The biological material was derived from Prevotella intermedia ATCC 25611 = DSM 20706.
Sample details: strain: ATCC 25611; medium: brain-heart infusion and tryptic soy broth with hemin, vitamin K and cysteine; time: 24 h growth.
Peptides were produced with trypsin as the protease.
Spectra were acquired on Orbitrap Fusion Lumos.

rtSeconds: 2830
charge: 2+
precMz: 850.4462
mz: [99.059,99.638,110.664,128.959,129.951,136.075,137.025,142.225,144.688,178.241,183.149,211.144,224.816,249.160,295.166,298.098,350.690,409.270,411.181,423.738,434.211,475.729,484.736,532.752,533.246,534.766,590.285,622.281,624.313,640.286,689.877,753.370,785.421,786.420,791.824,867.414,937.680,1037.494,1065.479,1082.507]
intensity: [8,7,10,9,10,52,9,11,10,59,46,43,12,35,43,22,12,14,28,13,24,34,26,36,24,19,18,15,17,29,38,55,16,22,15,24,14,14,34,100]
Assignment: C[Carbamidomethyl]HITQINTNPIIYI 99%
PTMs: carbamidomethylation on C1
Formula: C76H122N20O22S
Mass error: +0.9 ppm
Bond coverage: 9 of 13
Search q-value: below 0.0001
Measured neutral mass: 1698.878 Da
Labelled peaks:
136.08,immonium Y
183.15,int PI-28
211.14,int PI
295.17,y2
298.10,b2
411.18,b3
434.21,b7^2
475.73,b8-18^2
484.74,b8^2
532.75,b9-18^2
533.25,b9-17^2
590.29,b10^2
622.28,b5-18
640.29,b5
753.37,b6
867.41,b7
1065.48,b9-17
1082.51,b9